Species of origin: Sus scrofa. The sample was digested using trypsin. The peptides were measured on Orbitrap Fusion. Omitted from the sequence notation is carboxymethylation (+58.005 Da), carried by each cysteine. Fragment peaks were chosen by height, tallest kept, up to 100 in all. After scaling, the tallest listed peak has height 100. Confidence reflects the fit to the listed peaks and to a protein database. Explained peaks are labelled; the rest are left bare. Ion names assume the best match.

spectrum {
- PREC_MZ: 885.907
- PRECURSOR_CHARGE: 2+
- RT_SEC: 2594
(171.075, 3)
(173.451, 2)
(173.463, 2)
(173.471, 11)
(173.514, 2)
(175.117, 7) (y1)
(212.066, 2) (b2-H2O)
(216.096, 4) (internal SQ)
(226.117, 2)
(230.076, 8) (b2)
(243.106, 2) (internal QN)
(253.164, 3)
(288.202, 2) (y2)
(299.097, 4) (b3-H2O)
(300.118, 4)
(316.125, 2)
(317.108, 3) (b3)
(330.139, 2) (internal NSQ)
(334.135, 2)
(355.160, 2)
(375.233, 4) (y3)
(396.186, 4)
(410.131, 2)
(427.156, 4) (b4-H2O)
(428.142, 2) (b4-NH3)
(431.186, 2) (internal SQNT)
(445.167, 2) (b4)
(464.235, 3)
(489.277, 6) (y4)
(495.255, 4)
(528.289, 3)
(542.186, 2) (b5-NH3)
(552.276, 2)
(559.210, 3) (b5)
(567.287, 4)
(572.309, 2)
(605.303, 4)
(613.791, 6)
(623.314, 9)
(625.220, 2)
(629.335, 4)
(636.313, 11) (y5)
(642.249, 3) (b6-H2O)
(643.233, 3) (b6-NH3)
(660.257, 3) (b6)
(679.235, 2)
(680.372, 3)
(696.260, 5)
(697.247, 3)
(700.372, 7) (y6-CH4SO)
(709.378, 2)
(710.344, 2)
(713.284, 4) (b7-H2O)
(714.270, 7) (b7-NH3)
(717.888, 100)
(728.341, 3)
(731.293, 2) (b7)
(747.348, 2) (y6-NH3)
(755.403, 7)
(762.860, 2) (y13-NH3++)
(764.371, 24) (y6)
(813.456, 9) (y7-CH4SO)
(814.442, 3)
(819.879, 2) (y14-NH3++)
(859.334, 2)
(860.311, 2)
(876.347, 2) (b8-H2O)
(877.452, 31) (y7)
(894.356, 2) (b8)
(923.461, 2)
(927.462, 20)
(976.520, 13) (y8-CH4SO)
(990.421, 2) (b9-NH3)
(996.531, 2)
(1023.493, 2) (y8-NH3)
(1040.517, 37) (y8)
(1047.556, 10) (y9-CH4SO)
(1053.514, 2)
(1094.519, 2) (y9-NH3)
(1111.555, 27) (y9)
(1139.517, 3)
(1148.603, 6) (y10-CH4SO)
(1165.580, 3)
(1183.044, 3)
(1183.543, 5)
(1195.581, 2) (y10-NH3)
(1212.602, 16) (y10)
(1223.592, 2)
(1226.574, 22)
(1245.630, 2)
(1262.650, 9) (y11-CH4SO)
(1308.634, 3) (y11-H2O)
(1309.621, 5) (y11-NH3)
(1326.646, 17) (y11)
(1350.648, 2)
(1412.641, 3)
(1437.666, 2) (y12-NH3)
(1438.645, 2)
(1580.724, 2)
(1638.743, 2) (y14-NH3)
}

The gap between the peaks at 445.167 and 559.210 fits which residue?
Here the gap is 114.043, a match for asparagine (N) with its residue mass of 114.043.

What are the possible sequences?
  DNSQNTAYLQM[Oxidation]NSLR, 0.99

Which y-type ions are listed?
y1, y2, y3, y4, y5, y6, y7, y8, y9, y10 and y11.